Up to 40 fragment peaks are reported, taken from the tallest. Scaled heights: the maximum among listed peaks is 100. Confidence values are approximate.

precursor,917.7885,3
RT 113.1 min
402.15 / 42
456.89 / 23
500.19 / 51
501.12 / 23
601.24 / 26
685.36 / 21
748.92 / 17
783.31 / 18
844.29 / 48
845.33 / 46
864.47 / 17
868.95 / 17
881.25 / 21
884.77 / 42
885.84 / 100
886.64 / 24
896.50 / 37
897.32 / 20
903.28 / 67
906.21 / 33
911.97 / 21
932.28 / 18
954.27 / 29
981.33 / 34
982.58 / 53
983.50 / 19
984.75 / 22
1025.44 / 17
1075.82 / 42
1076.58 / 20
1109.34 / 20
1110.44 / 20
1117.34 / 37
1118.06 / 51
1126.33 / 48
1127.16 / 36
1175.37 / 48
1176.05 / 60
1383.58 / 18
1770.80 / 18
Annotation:
mz,ion
500.19,y5
601.24,y6
844.29,y8
981.33,y9
1110.44,y10
1383.58,y12
748.92,y13^2
984.75,y17^2
1176.05,y21^2
402.15,b2
783.31,b6
456.89,b7^2
1025.44,b8
685.36,b11^2
1770.80,b14
885.84,b14^2
954.27,b15^2
1075.82,b17^2
501.12,y5 13C
Assignment: [+229.1629]-GDPANVEITELC[+57.0215]IQ[+0.9840]HGWTPGNGR
Reliability: 90%
Not ruled out: [+229.1629]-GDPANVEITELC[+57.0215]IQHGWTPGNGR at M+1, probability 5%
Elemental formula: C115[13C]4H184N33[15N]O39S; Explained intensity: 48%; Measured neutral mass: 2750.344 Da; Order taken from the database: G1-D2, P3-V6, T9-E10, C12-I13, G16-W17, P19-R23

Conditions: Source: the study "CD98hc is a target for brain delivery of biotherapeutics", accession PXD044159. The biological material was derived from Homo sapiens. The protein sample was treated with trypsin for digestion. Recorded with CID fragmentation (instrument: Orbitrap Fusion). Low-resolution MS/MS; allow 0.5 m/z on fragment masses.